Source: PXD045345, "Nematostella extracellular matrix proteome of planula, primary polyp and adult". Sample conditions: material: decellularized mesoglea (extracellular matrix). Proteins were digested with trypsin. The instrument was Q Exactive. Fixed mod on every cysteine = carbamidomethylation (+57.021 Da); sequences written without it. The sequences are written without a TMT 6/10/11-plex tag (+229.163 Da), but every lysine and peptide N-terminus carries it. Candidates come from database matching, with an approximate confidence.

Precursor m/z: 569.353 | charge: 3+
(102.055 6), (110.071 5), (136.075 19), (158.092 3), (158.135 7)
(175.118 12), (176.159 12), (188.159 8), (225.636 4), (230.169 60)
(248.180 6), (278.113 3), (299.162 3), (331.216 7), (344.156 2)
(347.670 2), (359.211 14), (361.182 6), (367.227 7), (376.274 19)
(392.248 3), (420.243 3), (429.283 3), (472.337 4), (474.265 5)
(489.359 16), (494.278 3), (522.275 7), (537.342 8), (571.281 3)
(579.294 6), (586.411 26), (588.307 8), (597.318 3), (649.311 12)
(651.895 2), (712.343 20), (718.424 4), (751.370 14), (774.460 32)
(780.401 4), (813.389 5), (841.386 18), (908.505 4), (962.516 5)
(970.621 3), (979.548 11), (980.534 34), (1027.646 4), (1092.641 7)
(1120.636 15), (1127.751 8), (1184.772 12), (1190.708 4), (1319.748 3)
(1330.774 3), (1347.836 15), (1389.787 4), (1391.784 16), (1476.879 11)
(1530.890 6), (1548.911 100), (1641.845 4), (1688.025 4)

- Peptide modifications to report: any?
  Negative.

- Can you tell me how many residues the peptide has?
  The peptide has 9 residues.

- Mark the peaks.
  376.274 is y1 | 489.359 is y2 | 586.411 is y3 | 472.337 is y4(2+) | 1127.751 is y6 | 1184.772 is y7 | 1347.836 is y8 | 359.211 is b1 | 522.275 is b2 | 579.294 is b3 | 1120.636 is b6 | 1330.774 is b8 | 331.216 is a1 | 494.278 is a2 | 1092.641 is a6 | 102.055 is imm E | 136.075 is imm Y | 230.169 is whole tag

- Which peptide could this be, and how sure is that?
  EYGPSKPLK (very strong)

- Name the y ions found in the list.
  y1, y2, y3, y4, y6, y7 and y8.